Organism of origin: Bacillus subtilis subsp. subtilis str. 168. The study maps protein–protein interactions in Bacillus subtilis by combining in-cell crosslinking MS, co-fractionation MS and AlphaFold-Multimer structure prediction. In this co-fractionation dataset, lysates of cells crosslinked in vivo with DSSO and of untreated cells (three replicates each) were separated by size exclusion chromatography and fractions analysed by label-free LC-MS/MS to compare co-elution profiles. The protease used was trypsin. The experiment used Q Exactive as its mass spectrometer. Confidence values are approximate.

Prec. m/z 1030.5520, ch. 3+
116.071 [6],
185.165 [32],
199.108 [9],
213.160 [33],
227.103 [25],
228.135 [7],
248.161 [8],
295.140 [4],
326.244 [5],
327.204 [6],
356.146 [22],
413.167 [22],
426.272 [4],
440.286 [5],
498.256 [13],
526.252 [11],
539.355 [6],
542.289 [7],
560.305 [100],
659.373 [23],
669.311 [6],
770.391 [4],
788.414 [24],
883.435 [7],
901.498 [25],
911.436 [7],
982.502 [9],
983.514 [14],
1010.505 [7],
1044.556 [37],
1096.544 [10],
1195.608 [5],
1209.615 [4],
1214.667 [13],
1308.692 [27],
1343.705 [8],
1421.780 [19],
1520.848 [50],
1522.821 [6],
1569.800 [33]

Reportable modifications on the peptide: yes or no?
Yes, list methylation on E20.

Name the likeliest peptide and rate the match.
LVLNVGYSHPVEIVPEEGIE[Methyl]IEVPSQTK
Probability: 90%
Also possible: none

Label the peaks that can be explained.
y2 (248.161); y5 (560.305); y6 (659.373); y7 (788.414); y8 (901.498); y9 (1044.556); y11 (1214.667); y12 (1343.705); y14 (1569.800); b2 (213.160); b3 (326.244); b4 (440.286); b5 (539.355); b12 (1308.692); b13 (1421.780); b14 (1520.848); y2-NH3++ (116.071); y5-H2O (542.289); a2 (185.165); int(PE-CO) (199.108); int(PE) (227.103); int(LN) (228.135); int(VLN) (327.204); int(PEE) (356.146); int(PEEG) (413.167); int(VLNV) (426.272); int(PEEGI) (526.252); int(PEEGIE[Methyl]) (669.311)

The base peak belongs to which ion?
You are looking at y5 at m/z 560.305, which corresponds to the last 5 residues (PSQTK), charge 1+.